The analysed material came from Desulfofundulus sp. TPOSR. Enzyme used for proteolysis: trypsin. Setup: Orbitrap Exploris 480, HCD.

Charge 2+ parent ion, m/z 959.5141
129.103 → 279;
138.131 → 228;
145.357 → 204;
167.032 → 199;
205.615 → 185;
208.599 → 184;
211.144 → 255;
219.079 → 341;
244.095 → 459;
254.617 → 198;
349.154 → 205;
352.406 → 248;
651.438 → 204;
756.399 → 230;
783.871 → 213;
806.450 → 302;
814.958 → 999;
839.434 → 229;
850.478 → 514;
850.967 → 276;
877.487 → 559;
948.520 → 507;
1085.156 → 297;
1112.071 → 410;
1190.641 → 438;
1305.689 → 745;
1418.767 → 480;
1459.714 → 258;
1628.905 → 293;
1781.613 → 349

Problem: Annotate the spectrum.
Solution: y1-H2O at 129.10, int(PI) at 211.14, b2 at 219.08, y7 at 806.45, y15++ at 814.96, y16++ at 850.48, y8 at 877.49, y9 at 948.52, y11 at 1190.64, y12 at 1305.69, y13 at 1418.77, b14 at 1459.71, y15 at 1628.91

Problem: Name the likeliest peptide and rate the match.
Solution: SMAPIIDELAAEFAGRVK
How sure: firm

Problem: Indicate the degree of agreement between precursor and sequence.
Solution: The calculated m/z is 959.5088, so the error is +5.6 ppm.